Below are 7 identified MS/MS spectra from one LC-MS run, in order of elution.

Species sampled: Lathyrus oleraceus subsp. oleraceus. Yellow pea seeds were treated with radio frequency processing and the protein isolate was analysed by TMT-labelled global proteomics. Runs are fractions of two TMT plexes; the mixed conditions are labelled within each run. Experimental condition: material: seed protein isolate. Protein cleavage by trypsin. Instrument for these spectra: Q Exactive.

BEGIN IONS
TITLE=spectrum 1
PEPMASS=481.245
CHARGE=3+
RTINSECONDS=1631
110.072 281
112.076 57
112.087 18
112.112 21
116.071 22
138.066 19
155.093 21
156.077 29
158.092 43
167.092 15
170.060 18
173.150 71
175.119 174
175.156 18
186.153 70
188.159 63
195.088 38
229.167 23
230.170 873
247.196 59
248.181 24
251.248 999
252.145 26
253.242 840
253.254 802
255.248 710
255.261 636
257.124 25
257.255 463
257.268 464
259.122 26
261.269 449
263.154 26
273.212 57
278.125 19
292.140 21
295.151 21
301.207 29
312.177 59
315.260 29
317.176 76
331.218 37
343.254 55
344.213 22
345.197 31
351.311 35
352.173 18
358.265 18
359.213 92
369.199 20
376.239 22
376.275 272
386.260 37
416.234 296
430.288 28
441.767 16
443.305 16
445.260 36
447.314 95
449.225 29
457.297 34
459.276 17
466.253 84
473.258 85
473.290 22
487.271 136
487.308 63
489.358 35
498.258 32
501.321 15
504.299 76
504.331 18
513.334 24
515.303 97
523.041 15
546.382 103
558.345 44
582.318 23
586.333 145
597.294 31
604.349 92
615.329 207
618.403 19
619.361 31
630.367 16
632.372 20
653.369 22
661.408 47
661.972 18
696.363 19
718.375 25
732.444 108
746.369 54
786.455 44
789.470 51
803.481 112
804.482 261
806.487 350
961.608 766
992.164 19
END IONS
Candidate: (tmt)-EQQMVMPGHR, probability 90%
Labelled peaks: 175.119 = y1, 312.177 = y2, 369.199 = y3, 466.253 = y4, 597.294 = y5, 696.363 = y6, 359.213 = b1, 487.271 = b2, 615.329 = b3, 746.369 = b4, 158.092 = y1-NH3, 295.151 = y2-NH3, 352.173 = y3-NH3, 449.225 = y4-NH3, 331.218 = a1, 459.276 = a2, 718.375 = a4, 110.072 = imm. H, 112.087 = imm. R-NH3, 230.170 = tag ion

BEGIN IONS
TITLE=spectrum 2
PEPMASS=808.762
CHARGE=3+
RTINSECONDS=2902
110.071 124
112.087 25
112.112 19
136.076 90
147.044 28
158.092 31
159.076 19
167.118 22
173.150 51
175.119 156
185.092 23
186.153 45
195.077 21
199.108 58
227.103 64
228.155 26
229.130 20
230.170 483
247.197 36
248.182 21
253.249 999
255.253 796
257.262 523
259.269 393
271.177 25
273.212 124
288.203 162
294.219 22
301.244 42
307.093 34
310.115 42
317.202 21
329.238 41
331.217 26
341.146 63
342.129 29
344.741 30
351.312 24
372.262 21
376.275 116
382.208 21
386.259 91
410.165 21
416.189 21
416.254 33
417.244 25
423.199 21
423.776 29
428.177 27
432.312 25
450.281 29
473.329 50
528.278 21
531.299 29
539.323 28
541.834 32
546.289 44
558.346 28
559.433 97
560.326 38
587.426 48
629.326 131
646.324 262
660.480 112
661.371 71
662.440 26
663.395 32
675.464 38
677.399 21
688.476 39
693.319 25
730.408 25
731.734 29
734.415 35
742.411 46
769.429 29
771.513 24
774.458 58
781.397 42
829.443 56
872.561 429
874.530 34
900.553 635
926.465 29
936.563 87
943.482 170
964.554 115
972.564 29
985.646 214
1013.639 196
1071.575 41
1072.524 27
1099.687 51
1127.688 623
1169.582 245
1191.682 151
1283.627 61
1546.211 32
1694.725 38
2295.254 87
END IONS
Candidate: (tmt)-K(tmt)TM(ox)EINPENSIM(ox)EELR, probability 90%
Labelled peaks: 175.119 = y1, 288.203 = y2, 417.244 = y3, 546.289 = y4, 693.319 = y5, 587.426 = b1, 294.219 = b1++, 688.476 = b2, 344.741 = b2++, 964.554 = b4, 539.323 = b5++, 1191.682 = b6, 158.092 = y1-NH3, 271.177 = y2-NH3, 528.278 = y4-H2O, 629.326 = y5-CH4SO, 742.411 = y6-CH4SO, 829.443 = y7-CH4SO, 943.482 = y8-CH4SO, 1072.524 = y9-CH4SO, 1169.582 = y10-CH4SO, 1283.627 = y11-CH4SO, 771.513 = b3-CH4SO, 900.553 = b4-CH4SO, 1013.639 = b5-CH4SO, 1127.688 = b6-CH4SO, 559.433 = a1, 660.480 = a2, 936.563 = a4, 112.087 = imm. R-NH3, 230.170 = tag ion

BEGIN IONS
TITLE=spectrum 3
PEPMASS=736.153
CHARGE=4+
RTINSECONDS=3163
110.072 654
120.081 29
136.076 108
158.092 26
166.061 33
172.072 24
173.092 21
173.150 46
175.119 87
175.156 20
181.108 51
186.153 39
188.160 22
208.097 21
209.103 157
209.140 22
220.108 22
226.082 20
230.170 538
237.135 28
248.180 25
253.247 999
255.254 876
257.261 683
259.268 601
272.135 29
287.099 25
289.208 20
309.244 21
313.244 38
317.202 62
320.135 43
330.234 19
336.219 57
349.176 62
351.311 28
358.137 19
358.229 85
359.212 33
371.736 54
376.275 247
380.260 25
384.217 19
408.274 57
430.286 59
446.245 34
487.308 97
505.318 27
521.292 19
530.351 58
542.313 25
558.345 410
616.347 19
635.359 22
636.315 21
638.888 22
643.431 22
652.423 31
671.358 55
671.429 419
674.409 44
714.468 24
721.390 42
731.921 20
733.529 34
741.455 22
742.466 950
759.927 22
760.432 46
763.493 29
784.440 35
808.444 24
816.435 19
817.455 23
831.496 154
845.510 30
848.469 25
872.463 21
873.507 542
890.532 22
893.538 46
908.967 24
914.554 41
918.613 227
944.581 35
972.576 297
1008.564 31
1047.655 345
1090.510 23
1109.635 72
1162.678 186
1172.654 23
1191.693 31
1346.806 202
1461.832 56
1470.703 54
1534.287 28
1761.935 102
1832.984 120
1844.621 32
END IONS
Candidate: (tmt)-SLGALAMVHAENGDAIDEGQK(tmt)K(tmt), probability 90%
Labelled peaks: 376.275 = y1, 733.529 = y2, 918.613 = y4, 1047.655 = y5, 1162.678 = y6, 1346.806 = y8, 1461.832 = y9, 759.927 = y10++, 1761.935 = y12, 1832.984 = y13, 317.202 = b1, 430.286 = b2, 487.308 = b3, 558.345 = b4, 671.429 = b5, 742.466 = b6, 873.507 = b7, 972.576 = b8, 1109.635 = b9, 808.444 = y11-NH3++, 872.463 = y12-H2O++, 289.208 = a1, 530.351 = a4, 643.431 = a5, 714.468 = a6, 845.510 = a7, 944.581 = a8, 172.072 = NG internal, 181.108 = HA-CO internal, 209.103 = HA internal, 209.140 = VH-CO internal, 237.135 = VH internal, 287.099 = NGD internal, 358.137 = NGDA internal, 110.072 = imm. H, 230.170 = tag ion

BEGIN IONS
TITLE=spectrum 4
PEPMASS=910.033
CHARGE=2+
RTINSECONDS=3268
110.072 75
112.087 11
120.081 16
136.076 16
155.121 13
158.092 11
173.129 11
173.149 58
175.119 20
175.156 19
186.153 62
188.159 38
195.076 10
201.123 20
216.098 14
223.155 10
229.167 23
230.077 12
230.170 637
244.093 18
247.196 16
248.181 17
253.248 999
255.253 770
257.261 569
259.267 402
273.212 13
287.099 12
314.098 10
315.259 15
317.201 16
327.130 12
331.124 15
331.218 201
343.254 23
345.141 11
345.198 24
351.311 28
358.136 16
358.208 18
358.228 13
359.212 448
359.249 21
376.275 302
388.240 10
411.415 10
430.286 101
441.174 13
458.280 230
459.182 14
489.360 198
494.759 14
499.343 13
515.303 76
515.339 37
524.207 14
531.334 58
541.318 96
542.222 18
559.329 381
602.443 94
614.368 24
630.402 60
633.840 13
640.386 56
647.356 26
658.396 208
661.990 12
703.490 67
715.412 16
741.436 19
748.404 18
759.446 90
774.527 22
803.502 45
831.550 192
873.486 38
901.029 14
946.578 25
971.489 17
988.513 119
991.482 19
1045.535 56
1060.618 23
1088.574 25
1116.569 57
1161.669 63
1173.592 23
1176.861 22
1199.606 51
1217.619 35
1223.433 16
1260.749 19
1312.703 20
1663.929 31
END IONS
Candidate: (tmt)-EVTVTNDGATILK(tmt), probability 99%
Labelled peaks: 376.275 = y1, 489.360 = y2, 602.443 = y3, 703.490 = y4, 774.527 = y5, 831.550 = y6, 946.578 = y7, 1060.618 = y8, 1161.669 = y9, 359.212 = b1, 458.280 = b2, 559.329 = b3, 658.396 = b4, 759.446 = b5, 873.486 = b6, 988.513 = b7, 1045.535 = b8, 1116.569 = b9, 1217.619 = b10, 359.249 = y1-NH3, 541.318 = b3-H2O, 640.386 = b4-H2O, 741.436 = b5-H2O, 971.489 = b7-NH3, 1199.606 = b10-H2O, 1312.703 = b11-H2O, 331.218 = a1, 430.286 = a2, 531.334 = a3, 630.402 = a4, 1088.574 = a9, 901.029 = parent-H2O++, 173.129 = VT-CO internal, 201.123 = VT internal, 216.098 = TN internal, 230.077 = ND internal, 244.093 = DGA internal, 287.099 = NDG internal, 331.124 = TND internal, 345.141 = DGAT internal, 358.136 = NDGA internal, 230.170 = tag ion

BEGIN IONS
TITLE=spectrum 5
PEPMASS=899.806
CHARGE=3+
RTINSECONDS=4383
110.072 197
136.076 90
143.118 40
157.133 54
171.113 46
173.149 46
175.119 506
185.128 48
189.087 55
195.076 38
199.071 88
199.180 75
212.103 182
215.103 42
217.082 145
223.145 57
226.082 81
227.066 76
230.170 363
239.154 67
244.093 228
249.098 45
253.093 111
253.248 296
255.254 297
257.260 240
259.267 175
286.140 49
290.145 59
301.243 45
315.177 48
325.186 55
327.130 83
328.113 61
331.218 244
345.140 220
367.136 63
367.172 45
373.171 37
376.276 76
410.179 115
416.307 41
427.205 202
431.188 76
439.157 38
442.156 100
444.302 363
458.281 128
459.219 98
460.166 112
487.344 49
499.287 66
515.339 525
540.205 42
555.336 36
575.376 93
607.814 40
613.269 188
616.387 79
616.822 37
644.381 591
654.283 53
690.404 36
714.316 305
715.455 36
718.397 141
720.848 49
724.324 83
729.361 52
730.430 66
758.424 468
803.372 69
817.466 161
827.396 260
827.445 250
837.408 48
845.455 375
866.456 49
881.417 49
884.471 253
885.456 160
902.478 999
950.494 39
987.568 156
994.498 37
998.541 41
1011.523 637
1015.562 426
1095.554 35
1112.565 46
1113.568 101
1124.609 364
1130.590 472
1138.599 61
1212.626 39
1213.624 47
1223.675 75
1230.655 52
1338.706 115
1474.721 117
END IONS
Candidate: (tmt)-TLAENSGLDTQDVIIALTGEHDR, probability 99%
Labelled peaks: 175.119 = y1, 290.145 = y2, 427.205 = y3, 613.269 = y5, 714.316 = y6, 827.396 = y7, 1011.523 = y9, 1124.609 = y10, 1223.675 = y11, 1338.706 = y12, 331.218 = b1, 444.302 = b2, 515.339 = b3, 644.381 = b4, 758.424 = b5, 845.455 = b6, 902.478 = b7, 1015.562 = b8, 1130.590 = b9, 1474.721 = b12, 410.179 = y3-NH3, 881.417 = y8-NH3, 994.498 = y9-NH3, 827.445 = b6-H2O, 884.471 = b7-H2O, 885.456 = b7-NH3, 998.541 = b8-NH3, 1113.568 = b9-NH3, 1213.624 = b10-H2O, 416.307 = a2, 487.344 = a3, 616.387 = a4, 730.430 = a5, 817.466 = a6, 987.568 = a8, 143.118 = GL-CO internal, 157.133 = LA-CO internal, 171.113 = GL internal, 185.128 = LA internal, 189.087 = DT-CO internal, 199.071 = DT-H2O internal, 215.103 = DV internal, 217.082 = DT internal, 226.082 = EN-H2O internal, 244.093 = EN internal, 253.093 = HD internal, 286.140 = GLD internal, 327.130 = DTQ-H2O internal, 345.140 = DTQ internal, 373.171 = SGLD internal, 439.157 = GEHD internal, 460.166 = DTQD internal, 110.072 = imm. H, 230.170 = tag ion

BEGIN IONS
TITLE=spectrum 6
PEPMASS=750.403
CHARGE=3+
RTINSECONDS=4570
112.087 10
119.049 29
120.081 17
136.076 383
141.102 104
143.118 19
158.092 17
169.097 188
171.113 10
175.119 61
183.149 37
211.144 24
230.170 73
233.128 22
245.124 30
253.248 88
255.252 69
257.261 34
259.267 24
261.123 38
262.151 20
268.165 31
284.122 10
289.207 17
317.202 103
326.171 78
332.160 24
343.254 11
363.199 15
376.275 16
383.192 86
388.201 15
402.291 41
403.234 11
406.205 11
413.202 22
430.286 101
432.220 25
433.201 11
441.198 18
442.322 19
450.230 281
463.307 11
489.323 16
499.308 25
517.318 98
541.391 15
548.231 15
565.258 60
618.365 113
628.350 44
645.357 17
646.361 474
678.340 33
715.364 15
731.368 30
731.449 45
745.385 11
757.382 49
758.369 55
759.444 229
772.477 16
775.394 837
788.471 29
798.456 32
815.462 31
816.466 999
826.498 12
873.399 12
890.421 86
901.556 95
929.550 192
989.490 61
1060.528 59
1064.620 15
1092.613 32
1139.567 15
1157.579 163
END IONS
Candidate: (tmt)-SISELGIYPAVDPLDSTSR, probability 99%
Labelled peaks: 175.119 = y1, 262.151 = y2, 363.199 = y3, 450.230 = y4, 565.258 = y5, 678.340 = y6, 775.394 = y7, 388.201 = y7++, 890.421 = y8, 989.490 = y9, 1060.528 = y10, 1157.579 = y11, 317.202 = b1, 430.286 = b2, 517.318 = b3, 646.361 = b4, 759.444 = b5, 816.466 = b6, 929.550 = b7, 1092.613 = b8, 158.092 = y1-NH3, 245.124 = y2-NH3, 432.220 = y4-H2O, 433.201 = y4-NH3, 548.231 = y5-NH3, 757.382 = y7-H2O, 758.369 = y7-NH3, 873.399 = y8-NH3, 1139.567 = y11-H2O, 499.308 = b3-H2O, 628.350 = b4-H2O, 798.456 = b6-H2O, 289.207 = a1, 402.291 = a2, 489.323 = a3, 618.365 = a4, 731.449 = a5, 788.471 = a6, 901.556 = a7, 1064.620 = a8, 141.102 = PA-CO internal, 143.118 = LG-CO internal, 169.097 = PA internal, 171.113 = LG internal, 183.149 = PL-CO internal, 211.144 = PL internal, 233.128 = YP-CO internal, 261.123 = YP internal, 268.165 = PAV internal, 326.171 = DPL internal, 332.160 = YPA internal, 383.192 = PAVD internal, 413.202 = PLDS internal, 441.198 = DPLD internal, 112.087 = imm. R-NH3, 136.076 = imm. Y, 230.170 = tag ion

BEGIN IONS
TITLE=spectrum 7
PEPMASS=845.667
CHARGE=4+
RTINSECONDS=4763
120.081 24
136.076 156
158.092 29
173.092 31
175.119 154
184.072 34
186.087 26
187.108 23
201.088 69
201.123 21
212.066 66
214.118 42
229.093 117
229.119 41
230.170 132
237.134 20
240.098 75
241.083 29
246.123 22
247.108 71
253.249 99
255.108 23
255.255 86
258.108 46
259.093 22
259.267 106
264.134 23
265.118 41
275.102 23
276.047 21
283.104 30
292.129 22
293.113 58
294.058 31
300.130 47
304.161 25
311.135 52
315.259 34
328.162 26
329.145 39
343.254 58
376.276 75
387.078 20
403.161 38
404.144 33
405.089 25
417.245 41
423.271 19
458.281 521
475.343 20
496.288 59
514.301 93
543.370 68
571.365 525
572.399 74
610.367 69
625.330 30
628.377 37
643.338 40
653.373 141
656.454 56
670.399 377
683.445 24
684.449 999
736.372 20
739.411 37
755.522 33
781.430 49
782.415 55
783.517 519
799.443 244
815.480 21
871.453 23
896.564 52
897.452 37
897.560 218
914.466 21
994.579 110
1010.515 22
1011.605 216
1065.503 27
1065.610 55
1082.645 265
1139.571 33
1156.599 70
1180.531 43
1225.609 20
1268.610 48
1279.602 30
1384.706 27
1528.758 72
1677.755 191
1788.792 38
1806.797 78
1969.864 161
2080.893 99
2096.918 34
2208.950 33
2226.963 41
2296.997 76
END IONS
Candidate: [+229.1629]-IDILVNNAAEQYEC[+45.9877]GSVEEIDEPRLER, probability 90%
Labelled peaks: 175.119 = y1, 304.161 = y2, 417.245 = y3, 670.399 = y5, 799.443 = y6, 914.466 = y7, 1156.599 = y9, 1384.706 = y11, 736.372 = y12++, 1528.758 = y13, 1677.755 = y14, 1806.797 = y15, 1969.864 = y16, 2226.963 = y18, 343.254 = b1, 458.281 = b2, 571.365 = b3, 684.449 = b4, 783.517 = b5, 897.560 = b6, 1011.605 = b7, 1082.645 = b8, 158.092 = y1-NH3, 653.373 = y5-NH3, 781.430 = y6-H2O, 782.415 = y6-NH3, 1139.571 = y9-NH3, 1268.610 = y10-NH3, 1788.792 = y15-H2O, 2080.893 = y17-NH3, 2208.950 = y18-H2O, 994.579 = b7-NH3, 1065.610 = b8-NH3, 315.259 = a1, 543.370 = a3, 656.454 = a4, 755.522 = a5, 173.092 = AE-CO internal, 186.087 = NA internal, 187.108 = SV internal, 201.088 = AE internal, 201.123 = DI-CO internal, 214.118 = VN internal, 229.093 = NN internal, 229.119 = DI internal, 240.098 = EQ-H2O internal, 241.083 = EE-H2O internal, 258.108 = EQ internal, 259.093 = EE internal, 264.134 = QY-CO internal, 265.118 = YE-CO internal, 275.102 = YE-H2O internal, 276.047 = C[+45.9877]GS-H2O internal, 292.129 = QY internal, 293.113 = YE internal, 294.058 = C[+45.9877]GS internal, 300.130 = NNA internal, 311.135 = AEQ-H2O internal, 328.162 = VNN internal, 329.145 = AEQ internal, 496.288 = EPRL internal, 136.076 = imm. Y, 230.170 = tag ion